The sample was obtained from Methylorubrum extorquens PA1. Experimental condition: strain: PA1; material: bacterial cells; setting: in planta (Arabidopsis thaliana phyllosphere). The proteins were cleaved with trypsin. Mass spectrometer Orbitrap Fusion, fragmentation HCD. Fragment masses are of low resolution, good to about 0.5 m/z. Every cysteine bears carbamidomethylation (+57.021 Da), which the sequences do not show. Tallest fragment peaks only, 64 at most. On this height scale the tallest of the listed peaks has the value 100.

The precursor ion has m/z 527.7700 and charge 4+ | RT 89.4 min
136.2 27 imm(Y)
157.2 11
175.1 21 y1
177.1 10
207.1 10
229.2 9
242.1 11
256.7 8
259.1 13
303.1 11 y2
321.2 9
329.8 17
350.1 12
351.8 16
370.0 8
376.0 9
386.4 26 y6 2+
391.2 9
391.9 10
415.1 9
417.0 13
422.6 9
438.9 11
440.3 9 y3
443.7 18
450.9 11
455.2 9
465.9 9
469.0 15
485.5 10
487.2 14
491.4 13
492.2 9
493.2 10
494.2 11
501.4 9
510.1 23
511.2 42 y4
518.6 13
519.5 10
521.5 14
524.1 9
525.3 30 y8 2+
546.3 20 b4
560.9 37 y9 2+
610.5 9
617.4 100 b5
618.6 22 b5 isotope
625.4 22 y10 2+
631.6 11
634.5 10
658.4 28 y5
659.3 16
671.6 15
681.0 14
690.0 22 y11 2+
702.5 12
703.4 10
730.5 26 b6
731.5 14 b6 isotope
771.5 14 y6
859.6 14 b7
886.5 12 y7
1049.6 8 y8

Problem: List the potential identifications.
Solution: FRLEAIEEAYDLFAHQR
Chance of being right: 99%